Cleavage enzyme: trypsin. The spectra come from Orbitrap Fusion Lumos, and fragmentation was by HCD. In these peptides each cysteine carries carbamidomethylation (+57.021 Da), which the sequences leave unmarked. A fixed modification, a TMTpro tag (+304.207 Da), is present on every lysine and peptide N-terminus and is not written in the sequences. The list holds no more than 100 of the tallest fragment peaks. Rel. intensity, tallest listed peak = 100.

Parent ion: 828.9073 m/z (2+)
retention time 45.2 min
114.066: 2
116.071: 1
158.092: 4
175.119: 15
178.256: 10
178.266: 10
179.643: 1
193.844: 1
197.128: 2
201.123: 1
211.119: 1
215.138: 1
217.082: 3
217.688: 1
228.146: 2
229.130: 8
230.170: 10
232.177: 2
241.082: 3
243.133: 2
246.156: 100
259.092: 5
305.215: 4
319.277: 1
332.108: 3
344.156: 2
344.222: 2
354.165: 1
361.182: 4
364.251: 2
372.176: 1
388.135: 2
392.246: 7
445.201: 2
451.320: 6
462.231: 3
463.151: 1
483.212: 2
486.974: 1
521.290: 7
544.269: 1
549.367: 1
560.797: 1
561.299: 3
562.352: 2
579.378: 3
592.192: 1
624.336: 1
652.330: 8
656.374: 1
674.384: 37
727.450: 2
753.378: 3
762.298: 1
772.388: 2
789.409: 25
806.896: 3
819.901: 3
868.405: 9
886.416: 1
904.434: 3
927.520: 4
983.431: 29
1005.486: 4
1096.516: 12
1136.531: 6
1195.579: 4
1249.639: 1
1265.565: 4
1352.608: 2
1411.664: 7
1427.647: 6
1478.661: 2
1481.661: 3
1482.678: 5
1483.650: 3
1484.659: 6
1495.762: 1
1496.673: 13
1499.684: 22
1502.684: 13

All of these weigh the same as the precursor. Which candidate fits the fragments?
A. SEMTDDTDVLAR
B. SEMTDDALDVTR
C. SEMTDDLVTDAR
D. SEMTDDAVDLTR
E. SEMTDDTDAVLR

Answer: C

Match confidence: confident
Matched peaks: 246.156 [y2], 674.384 [y6], 983.431 [b6], 789.409 [y7], 175.119 [y1], 1096.516 [b7], 868.405 [b5], 652.330 [b3], 229.130 [y2-17], 392.246 [b1], 1411.664 [b10], 521.290 [b2], 1136.531 [y10], 1005.486 [y9], 1195.579 [b8], 305.215 [intact tag], 361.182 [y3], 158.092 [y1-17], 1265.565 [y11], 819.901 [precursor-18(2+)], 753.378 [b4], 332.108 [internal TDD], 462.231 [y4], 217.082 [internal TD], 561.299 [y5], 904.434 [y8], 344.156 [y3-17], 445.201 [y4-17], 364.251 [a1], 772.388 [y7-17], 228.146 [y2-18], 656.374 [y6-18], 463.151 [internal MTDD], 201.123 [internal VT], 544.269 [y5-17], 624.336 [a3]